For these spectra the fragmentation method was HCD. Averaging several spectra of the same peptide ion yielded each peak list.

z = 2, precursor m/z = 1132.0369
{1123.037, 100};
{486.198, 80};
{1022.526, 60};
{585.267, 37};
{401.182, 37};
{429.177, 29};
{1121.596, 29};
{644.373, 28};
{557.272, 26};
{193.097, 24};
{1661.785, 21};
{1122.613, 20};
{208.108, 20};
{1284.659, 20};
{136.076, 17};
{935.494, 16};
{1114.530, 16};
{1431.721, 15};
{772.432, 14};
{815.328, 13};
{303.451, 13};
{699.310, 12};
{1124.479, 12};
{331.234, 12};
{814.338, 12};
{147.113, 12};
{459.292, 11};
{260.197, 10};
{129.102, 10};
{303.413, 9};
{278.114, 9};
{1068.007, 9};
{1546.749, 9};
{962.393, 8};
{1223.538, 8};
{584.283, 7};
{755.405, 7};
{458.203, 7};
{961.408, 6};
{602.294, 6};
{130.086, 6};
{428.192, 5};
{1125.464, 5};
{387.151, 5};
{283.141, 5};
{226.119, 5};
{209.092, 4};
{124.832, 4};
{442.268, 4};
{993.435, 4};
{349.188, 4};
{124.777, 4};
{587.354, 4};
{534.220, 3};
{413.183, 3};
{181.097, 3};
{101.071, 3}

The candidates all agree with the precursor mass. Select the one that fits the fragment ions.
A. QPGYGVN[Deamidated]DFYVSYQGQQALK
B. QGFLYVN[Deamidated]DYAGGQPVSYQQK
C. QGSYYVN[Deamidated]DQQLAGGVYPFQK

A; QPGYGVN[Deamidated]DFYVSYQGQQALK.

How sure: almost certain, 99%
Peak annotations:
y1: 147.113
y2: 260.197
y3: 331.234
y4: 459.292
y5: 587.354
y6: 644.373
y7: 772.432
y8: 935.494
y9: 1022.526
y10: 1121.596
y11: 1284.659
y12: 1431.721
y13: 1546.749
y14: 1661.785
y19^2: 1068.007
b2: 226.119
b3: 283.141
b6: 602.294
y1-H2O: 129.102
y1-NH3: 130.086
y4-NH3: 442.268
y7-NH3: 755.405
b2-H2O: 208.108
b2-NH3: 209.092
b4-H2O: 428.192
b4-NH3: 429.177
b5-NH3: 486.198
b6-H2O: 584.283
b6-NH3: 585.267
b7-H2O: 699.310
b8-H2O: 814.338
b8-NH3: 815.328
b9-H2O: 961.408
b9-NH3: 962.393
b10-H2O: 1124.479
b11-H2O: 1223.538
a1: 101.071
parent-H2O^2: 1123.037
int. GYG: 278.114
int. GVN[Deamidated]D: 387.151
imm. Y: 136.076
y10 iso1: 1122.613
b10-H2O iso1: 1125.464